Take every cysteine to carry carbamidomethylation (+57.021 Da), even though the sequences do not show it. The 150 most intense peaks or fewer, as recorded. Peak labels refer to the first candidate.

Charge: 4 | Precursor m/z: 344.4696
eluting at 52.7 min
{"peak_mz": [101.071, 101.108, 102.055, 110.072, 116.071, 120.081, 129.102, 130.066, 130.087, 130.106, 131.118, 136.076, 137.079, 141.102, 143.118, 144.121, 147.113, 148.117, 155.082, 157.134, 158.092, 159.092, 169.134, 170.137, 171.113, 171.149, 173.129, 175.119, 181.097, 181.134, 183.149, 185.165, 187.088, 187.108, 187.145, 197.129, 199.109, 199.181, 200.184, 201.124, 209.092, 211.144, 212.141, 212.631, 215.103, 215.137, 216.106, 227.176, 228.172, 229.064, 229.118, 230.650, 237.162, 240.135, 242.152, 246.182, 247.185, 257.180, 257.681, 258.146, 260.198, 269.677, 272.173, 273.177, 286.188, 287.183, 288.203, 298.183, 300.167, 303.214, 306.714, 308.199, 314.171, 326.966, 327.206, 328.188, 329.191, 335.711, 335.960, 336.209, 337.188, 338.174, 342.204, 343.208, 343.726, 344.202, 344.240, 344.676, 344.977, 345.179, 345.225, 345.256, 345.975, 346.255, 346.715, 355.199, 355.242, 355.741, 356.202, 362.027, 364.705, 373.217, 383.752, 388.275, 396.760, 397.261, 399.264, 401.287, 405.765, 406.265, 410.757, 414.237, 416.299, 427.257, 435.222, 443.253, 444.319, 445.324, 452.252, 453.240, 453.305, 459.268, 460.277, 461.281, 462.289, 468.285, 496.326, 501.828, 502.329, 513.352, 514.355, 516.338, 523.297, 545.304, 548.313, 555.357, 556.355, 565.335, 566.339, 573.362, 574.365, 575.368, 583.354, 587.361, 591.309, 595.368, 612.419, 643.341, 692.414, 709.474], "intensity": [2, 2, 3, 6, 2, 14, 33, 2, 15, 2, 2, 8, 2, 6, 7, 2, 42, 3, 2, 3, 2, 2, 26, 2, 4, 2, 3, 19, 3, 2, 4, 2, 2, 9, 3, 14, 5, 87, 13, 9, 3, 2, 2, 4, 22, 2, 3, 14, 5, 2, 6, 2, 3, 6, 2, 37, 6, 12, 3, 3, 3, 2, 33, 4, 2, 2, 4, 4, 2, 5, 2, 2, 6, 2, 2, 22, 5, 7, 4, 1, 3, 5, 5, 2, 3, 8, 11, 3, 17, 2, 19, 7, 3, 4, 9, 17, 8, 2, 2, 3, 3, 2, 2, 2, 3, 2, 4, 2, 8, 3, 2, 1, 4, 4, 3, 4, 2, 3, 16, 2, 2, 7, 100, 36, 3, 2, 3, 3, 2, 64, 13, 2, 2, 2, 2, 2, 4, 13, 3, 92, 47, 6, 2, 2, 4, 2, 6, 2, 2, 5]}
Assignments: 175.119 y1 +R, 303.214 y2 +K, 416.299 y3 +L, 513.352 y4 +P, 257.180 y4++, 612.419 y5 +V, 306.714 y5++, 709.474 y6 +P, 355.242 y6++, 237.162 y6+++, 405.765 y7++ +T, 258.146 b2 +KE, 355.199 b3 +P, 452.252 b4 +P, 565.335 b5 +L, 158.092 y1-NH3, 286.188 y2-NH3, 496.326 y4-NH3, 396.760 y7-H2O++, 453.305 y8-H2O++, 501.828 y9-H2O++, 240.135 b2-H2O, 337.188 b3-H2O, 338.174 b3-NH3, 435.222 b4-NH3, 548.313 b5-NH3, 373.217 b7-H2O++, 101.108 a1, 327.206 a3, 308.199 internal PPL, 102.055 imm. E, 257.681 y4++ iso1, 355.741 y6++ iso1, 356.202 b3 iso1, 397.261 y7-H2O++ iso1, 406.265 y7++ iso1, 502.329 y9-H2O++ iso1, 514.355 y4 iso1, 566.339 b5 iso1
Candidates:
1) KEPPLTPVPLKR	near certain
Modifications: none; Elemental formula: C64H111N17O16; Matched intensity: 21%; Backbone bonds with an ion: 10 of 11; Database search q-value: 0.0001; Protein's organism: Homo sapiens; Precursor neutral mass: 1373.849 Da

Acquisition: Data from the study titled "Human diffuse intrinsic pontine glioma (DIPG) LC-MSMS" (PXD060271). Sampled organism(s): Homo sapiens. Sample conditions: material: cells; extract: anti-Flag immunoprecipitation. The digestion used trypsin. MS instrument: Q Exactive HF | fragmentation: HCD.